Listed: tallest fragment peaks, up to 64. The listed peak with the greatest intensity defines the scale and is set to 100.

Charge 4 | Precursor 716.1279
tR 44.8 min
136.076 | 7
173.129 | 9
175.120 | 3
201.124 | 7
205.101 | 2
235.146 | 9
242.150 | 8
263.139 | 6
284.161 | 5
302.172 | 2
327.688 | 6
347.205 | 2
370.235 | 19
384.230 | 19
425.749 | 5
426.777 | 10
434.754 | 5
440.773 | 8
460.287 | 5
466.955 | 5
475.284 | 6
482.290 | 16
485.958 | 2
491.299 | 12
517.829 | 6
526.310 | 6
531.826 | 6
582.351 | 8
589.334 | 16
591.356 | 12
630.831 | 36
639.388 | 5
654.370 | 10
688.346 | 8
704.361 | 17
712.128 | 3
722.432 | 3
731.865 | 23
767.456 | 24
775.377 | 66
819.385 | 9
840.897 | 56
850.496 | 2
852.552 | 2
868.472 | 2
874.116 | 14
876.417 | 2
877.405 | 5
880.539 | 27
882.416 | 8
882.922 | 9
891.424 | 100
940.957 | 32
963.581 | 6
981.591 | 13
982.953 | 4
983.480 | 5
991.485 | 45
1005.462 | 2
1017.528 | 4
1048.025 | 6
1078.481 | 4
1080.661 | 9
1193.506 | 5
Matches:
- LQQRQLITVTMSSDSRVVDDELATR: very strong, 99%
Intensity explained: 84%
Bonds covered: 19 of 24
Taxon: Homo sapiens
Peak annotations: 891.424 = y16^2, 775.377 = y14^2, 840.897 = y15^2, 991.485 = y18^2, 630.831 = y11^2, 940.957 = y17^2, 880.539 = b7, 767.456 = b6, 731.865 = y13^2, 384.230 = b6^2, 704.361 = y6, 482.290 = b8-H2O^2, 589.334 = y5, 874.116 = y23^3, 981.591 = b8, 491.299 = b8^2, 591.356 = b10^2, 654.370 = b5, 173.129 = internal-TV-CO, 1080.661 = b9, 882.922 = y16-H2O^2 iso1, 819.385 = y7, 242.150 = b2, 582.351 = b10-H2O^2, 688.346 = y12^2, 882.416 = y16-H2O^2, 440.773 = b7^2, 201.124 = internal-TV, 531.826 = b9-H2O^2, 526.310 = b4, 1048.025 = y19^2, 327.688 = b5^2, 963.581 = b8-H2O, 460.287 = y4, 284.161 = internal-TVT-H2O, 1017.528 = y9, 175.120 = y1, 302.172 = internal-TVT, 347.205 = y3

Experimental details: This one is from Homo sapiens. The protease used was trypsin. These are HCD spectra.